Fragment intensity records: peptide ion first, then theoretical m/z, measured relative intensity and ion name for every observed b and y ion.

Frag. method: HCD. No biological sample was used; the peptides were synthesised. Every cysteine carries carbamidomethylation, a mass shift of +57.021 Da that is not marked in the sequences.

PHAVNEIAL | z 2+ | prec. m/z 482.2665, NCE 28
(648.310,100) (b6)
(761.394,49) (b7)
(203.139,42) (y2)
(132.102,30) (y1)
(832.431,26) (b8)
(324.659,13) (b6 2+)
(405.224,9) (b4)
(381.201,8) (b7 2+)
(235.119,7) (b2)
(306.156,5) (b3)
(519.267,5) (b5)
(416.719,2) (b8 2+)
(260.137,1) (b5 2+)

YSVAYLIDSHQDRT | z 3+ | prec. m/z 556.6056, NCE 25
(659.823,100) (y11 2+)
(709.357,83) (y12 2+)
(624.304,70) (y10 2+)
(752.873,52) (y13 2+)
(251.103,41) (b2)
(542.773,35) (y9 2+)
(486.231,21) (y8 2+)
(858.370,14) (y7)
(120.066,11) (y1)
(421.208,10) (b4)
(971.454,10) (y8)
(350.171,9) (b3)
(372.175,7) (y6 2+)
(429.689,7) (y7 2+)
(743.343,7) (y6)
(519.252,6) (y4)
(276.167,4) (y2)
(656.311,4) (y5)
(1084.538,3) (y9)
(391.194,2) (y3)
(328.659,1) (y5 2+)

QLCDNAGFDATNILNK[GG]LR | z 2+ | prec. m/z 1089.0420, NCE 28
(1475.797,100) (y12)
(1271.707,84) (y10)
(757.468,73) (y5)
(1156.680,71) (y9)
(644.384,64) (y4)
(1085.643,56) (y8)
(984.595,50) (y7)
(175.119,43) (y1)
(288.203,35) (y2)
(1546.834,32) (y13)
(1418.775,31) (y11)
(968.471,29) (y16 2+)
(530.341,27) (y3)
(870.552,23) (y6)
(242.150,18) (b2)
(702.288,16) (b6)
(1660.877,15) (y14)
(402.181,13) (b3)
(1775.903,10) (y15)
(631.250,9) (b5)
(517.208,8) (b4)
(830.942,8) (y14 2+)
(1021.404,7) (b9)
(1092.442,7) (b10)
(906.377,6) (b8)
(1935.934,5) (y16)
(759.309,4) (b7)
(888.455,4) (y15 2+)
(1025.013,4) (y17 2+)

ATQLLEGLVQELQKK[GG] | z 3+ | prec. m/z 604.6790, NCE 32
(759.436,100) (y5)
(887.495,90) (y6)
(389.251,88) (y2)
(630.393,87) (y4)
(517.309,53) (y3)
(986.563,53) (y7)
(301.151,50) (b3)
(261.156,44) (y1)
(414.235,44) (b4)
(173.092,39) (b2)
(699.901,35) (y11 2+)
(1156.668,27) (y9)
(713.383,26) (b7)
(756.443,25) (y12 2+)
(643.359,23) (y10 2+)
(826.467,21) (b8)
(1285.711,18) (y10)
(527.319,16) (b5)
(578.838,16) (y9 2+)
(444.251,14) (y6 2+)
(493.785,14) (y7 2+)
(820.473,9) (y13 2+)
(1099.647,9) (y8)
(550.327,8) (y8 2+)
(1398.795,7) (y11)
(315.700,6) (y4 2+)
(925.535,5) (b9)
(1182.636,2) (b11)
(259.158,1) (y3 2+)
(380.222,1) (y5 2+)

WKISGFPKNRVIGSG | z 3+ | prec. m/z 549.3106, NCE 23
(666.375,100) (y13 2+)
(609.833,20) (y12 2+)
(730.423,20) (y14 2+)
(315.182,13) (b2)
(464.272,7) (y9 2+)

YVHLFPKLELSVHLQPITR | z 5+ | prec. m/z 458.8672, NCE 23
(276.167,100) (y2)
(602.342,87) (b15 3+)
(486.303,38) (y4)
(544.326,32) (y14 3+)
(243.655,24) (y4 2+)
(593.349,17) (y15 3+)
(521.961,13) (b13 3+)
(389.251,12) (y3)
(400.198,11) (b3)
(525.806,10) (y9 2+)
(559.656,10) (b14 3+)
(564.316,9) (b9 2+)
(582.348,9) (y10 2+)
(513.282,7) (b4)
(703.412,7) (y12 2+)
(614.362,6) (y5)
(634.693,6) (b16 3+)
(660.350,6) (b5)
(175.119,5) (y1)
(432.756,5) (y7 2+)
(782.438,5) (b13 2+)
(330.679,4) (b5 2+)
(620.858,4) (b10 2+)
(631.044,4) (y16 3+)
(838.980,4) (b14 2+)
(263.139,2) (b2)
(376.546,2) (b9 3+)
(482.290,2) (y8 2+)
(727.446,2) (y6)
(903.009,2) (b15 2+)
(443.253,1) (b7 2+)
(469.277,1) (y12 3+)
(499.795,1) (b8 2+)
(646.870,1) (y11 2+)
(713.908,1) (b12 2+)
(767.459,1) (y13 2+)

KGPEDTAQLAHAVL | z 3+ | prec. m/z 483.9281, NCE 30
(610.307,100) (b12 2+)
(132.102,72) (y1)
(574.788,69) (b11 2+)
(628.294,49) (b6)
(699.331,37) (b7)
(527.246,25) (b5)
(659.841,22) (b13 2+)
(1011.511,22) (b10)
(623.388,21) (y6)
(827.389,20) (b8)
(510.303,18) (y5)
(439.266,14) (y4)
(751.446,13) (y7)
(412.219,9) (b4)
(314.650,6) (b6 2+)
(350.169,4) (b7 2+)
(940.473,4) (b9)
(186.124,3) (b2)
(312.197,3) (y6 2+)
(414.198,3) (b8 2+)
(470.740,3) (b9 2+)
(506.259,3) (b10 2+)
(264.127,2) (b5 2+)

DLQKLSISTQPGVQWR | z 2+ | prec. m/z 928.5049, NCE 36
(1258.654,100) (y11)
(1058.538,73) (y9)
(742.399,62) (y6)
(1371.738,49) (y12)
(1171.622,29) (y10)
(598.356,28) (b5)
(229.118,25) (b2)
(357.177,22) (b3)
(971.506,22) (y8)
(175.119,13) (y1)
(870.458,13) (y7)
(489.257,12) (y3)
(1499.833,11) (y13)
(685.388,6) (b6)
(750.420,3) (y13 2+)